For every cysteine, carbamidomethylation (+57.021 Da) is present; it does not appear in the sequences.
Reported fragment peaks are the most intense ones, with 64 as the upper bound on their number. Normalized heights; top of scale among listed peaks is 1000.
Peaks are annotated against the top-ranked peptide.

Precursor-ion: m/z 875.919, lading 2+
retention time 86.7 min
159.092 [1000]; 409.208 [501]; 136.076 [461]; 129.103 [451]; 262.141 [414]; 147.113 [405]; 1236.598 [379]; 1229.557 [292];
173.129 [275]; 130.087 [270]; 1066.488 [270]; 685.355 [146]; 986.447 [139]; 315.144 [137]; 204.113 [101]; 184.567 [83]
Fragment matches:
147.113  y1 +K
262.141  y2 +D
409.208  y3 +F
685.355  y5 +YI
986.447  y8 +DAD
1236.598  y10 +HL
1066.488  b9
1229.557  b10 +Y
129.103  y1-H2O
130.087  y1-NH3
173.129  a2
315.144  internal-WQ
136.076  immonium Y
159.092  immonium W
Shortlist: {"SLWQHLDADYIFDK": 0.90}
Mods: none
Intensity explained: 97%
Precursor neutral mass: 1749.823 Da
Order not shown by the fragments: S1-Q4, H5-L6, D7-D9

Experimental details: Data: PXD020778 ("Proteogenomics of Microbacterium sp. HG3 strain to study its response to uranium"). The sample comes from Microbacterium sp. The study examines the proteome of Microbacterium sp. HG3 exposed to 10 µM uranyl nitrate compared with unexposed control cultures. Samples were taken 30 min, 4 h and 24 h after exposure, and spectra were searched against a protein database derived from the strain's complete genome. The protease here was trypsin. MS/MS acquired on Q Exactive HF.